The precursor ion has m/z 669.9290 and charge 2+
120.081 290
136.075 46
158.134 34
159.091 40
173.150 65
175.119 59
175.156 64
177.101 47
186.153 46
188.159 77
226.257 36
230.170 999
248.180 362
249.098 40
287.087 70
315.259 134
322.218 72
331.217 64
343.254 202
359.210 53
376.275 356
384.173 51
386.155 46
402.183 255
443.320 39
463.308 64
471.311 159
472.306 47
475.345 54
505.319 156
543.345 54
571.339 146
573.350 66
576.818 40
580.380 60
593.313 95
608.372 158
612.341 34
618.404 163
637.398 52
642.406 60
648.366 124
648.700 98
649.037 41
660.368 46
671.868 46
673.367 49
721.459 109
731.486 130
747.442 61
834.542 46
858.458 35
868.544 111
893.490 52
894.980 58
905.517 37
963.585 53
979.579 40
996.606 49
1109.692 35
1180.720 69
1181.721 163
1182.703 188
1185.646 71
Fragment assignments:
mz,ion
376.275,y1 +K[TMT6plex]
505.319,y2 +E
618.404,y3 +L
731.486,y4 +L
868.544,y5 +H
996.606,y6 +Q
343.254,b1 +[TMT6plex]-L
471.311,b2 +Q
608.372,b3 +H
721.459,b4 +L
834.542,b5 +L
963.585,b6 +E
979.579,y6-NH3
315.259,a1
443.320,a2
580.380,a3
230.170,tag ion
Candidates, best first:
#1 [TMT6plex]-LQHLLEK[TMT6plex], 0.98
Modifications: a TMT 6/10/11-plex tag on the N-terminus and a TMT 6/10/11-plex tag on K7; Monoisotopic mass: 1337.8437 Da; Taxon: Homo sapiens; Residues the ladder does not order: none

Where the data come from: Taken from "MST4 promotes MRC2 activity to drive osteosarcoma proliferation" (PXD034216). Organism: Homo sapiens. The sample: strain: SaOS-2; material: osteosarcoma cells; tmt mix: MST4 overexpression and empty vector control, three replicates each. The protein sample was treated with trypsin for digestion. These are HCD spectra acquired on Orbitrap Fusion.